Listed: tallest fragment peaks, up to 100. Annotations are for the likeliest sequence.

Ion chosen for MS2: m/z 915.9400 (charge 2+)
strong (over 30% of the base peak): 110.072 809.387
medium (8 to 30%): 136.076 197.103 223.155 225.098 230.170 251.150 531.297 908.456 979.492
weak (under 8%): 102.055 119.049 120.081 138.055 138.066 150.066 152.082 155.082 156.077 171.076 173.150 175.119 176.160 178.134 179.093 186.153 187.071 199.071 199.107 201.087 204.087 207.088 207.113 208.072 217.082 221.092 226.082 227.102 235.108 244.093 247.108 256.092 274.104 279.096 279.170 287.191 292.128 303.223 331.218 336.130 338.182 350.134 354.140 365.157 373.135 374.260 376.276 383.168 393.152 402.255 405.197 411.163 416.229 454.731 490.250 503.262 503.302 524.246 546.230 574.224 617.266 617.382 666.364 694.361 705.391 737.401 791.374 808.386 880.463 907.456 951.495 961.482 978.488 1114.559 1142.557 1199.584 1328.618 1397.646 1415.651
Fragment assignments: 279.170: y2 +LF | 416.229: y3 +H | 503.262: y4 +S | 331.218: b1 +[+229.1629]-T | 402.255: b2 +A | 531.297: b3 +E | 694.361: b4 +Y | 809.387: b5 +D | 908.456: b6 +V | 979.492: b7 +A | 1142.557: b8 +Y | 1199.584: b9 +G | 1328.618: b10 +E | 1415.651: b11 +S | 791.374: b5-18 | 961.482: b7-18 | 1397.646: b11-18 | 303.223: a1 | 374.260: a2 | 503.302: a3 | 666.364: a4 | 880.463: a6 | 951.495: a7 | 1114.559: a8 | 187.071: int(GE) | 197.103: int(SH-28) | 199.071: int(ES-18) | 201.087: int(AE) | 207.088: int(SH-18) | 207.113: int(AY-28) | 217.082: int(ES) | 221.092: int(YG) | 223.155: int(HL-28) | 225.098: int(SH) | 235.108: int(AY) | 251.150: int(HL) | 256.092: int(GES-18) | 274.104: int(GES) | 279.096: int(YD) | 292.128: int(AYG) | 336.130: int(ESH-18) | 338.182: int(SHL) | 350.134: int(YGE) | 354.140: int(ESH) | 411.163: int(GESH) | 102.055: Imm-E | 110.072: Imm-H | 120.081: Imm-F | 136.076: Imm-Y | 230.170: whole tag
Leading candidate: [+229.1629]-TAEYDVAYGESHLF, firm
Elemental formula: C81[13C]4H120N17[15N]O27; Calculated monoisotopic mass: 1829.8675 Da; Mass error: -1.1 ppm; Intensity explained: 83%; Backbone bonds with an ion: 12 of 13; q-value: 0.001; From protein: Collagen alpha-1(VI) chain (COL6A1, P12109); Residues: 991-1004; Neutral mass: 1829.865 Da; Order not shown by the fragments: L13-F14

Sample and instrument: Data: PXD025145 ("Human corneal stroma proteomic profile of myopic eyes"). Taxonomy: Homo sapiens. Conditions of this sample: run type: fraction series; material: corneal stroma tissue (surgical lenticule); clinical group: myopia; tmt channels: low myopia (3 pools) and high myopia (3 pools); fraction: fraction 2. The proteins underwent trypsin digestion. The peptide ions were fragmented by HCD; the mass spectrometer was Q Exactive.